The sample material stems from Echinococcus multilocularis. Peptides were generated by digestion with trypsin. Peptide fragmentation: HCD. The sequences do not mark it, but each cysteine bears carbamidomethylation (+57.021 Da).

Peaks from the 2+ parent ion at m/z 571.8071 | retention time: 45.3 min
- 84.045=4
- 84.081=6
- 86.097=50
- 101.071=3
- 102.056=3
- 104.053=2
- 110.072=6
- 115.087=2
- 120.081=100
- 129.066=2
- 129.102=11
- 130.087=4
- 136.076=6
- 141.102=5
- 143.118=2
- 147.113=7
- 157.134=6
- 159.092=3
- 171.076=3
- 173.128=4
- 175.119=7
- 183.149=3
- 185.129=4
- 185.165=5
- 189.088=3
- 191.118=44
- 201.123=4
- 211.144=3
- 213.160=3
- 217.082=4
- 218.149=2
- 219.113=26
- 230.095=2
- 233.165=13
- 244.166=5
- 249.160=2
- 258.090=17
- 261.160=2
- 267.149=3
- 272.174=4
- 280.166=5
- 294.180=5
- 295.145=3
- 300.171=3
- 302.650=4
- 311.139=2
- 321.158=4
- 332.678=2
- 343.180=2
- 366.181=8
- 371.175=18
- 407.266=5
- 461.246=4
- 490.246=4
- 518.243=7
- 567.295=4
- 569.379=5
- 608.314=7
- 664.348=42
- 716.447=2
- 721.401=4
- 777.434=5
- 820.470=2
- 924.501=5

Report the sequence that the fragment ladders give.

Neutral precursor mass: 1141.600 Da, from m/z 571.8071 at charge 2+.

From the C-terminus, the y series, with water plus one proton (19.018) as its origin:
y1 147.113: +128.095 = K
y2 294.180: +147.067 = F
y3 407.266: +113.086 = L/I
y4 567.295: +160.029 = C(+57.02)
y5 664.348: +97.053 = P
y6 777.434: +113.086 = L/I
y7 924.501: +147.067 = F
From the final y ion to the full peptide (MH+): 218.11 = a gap consistent with A + F

Reading the b ions from the N-terminus, with a proton (1.007) as the start:
b2 219.113: +218.106 = a gap consistent with A + F
b3 366.181: +147.068 = F

That gives [218.106]FLPCLFK; these steps do not settle the rest. Leu and Ile weigh the same, so both are written L.

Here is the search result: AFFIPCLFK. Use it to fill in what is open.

218.106 Da is AF, whose residues add up to 218.106.
Calculated mass 1141.599 Da; observed 1141.600 Da.

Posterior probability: 0.99
Peak assignments: immonium K-NH3 = 84.081 | immonium L/I = 86.097 | immonium F = 120.081 | y1-H2O = 129.102 | y1-NH3 = 130.087 | y1 = 147.113 | internal-IP-CO = 183.149 | a2 = 191.118 | internal-IP = 211.144 | b2 = 219.113 | internal-PC-CO = 230.095 | internal-FI-CO = 233.165 | internal-PC = 258.090 | internal-FI = 261.160 | internal-FF-CO = 267.149 | y2 = 294.180 | internal-FF = 295.145 | y5²⁺ = 332.678 | b3 = 366.181 | internal-IPC = 371.175 | y3 = 407.266 | internal-FIPC = 518.243 | y4 = 567.295 | y5 = 664.348 | y6 = 777.434 | y7 = 924.501
Probably co-isolated: ALESTIAPIVIFATNR (3+, m/z 572.66): y1 = 175.119 | b2 = 185.129 | y4 = 461.246 | y5 = 608.314 | y6 = 721.401 | y7 = 820.470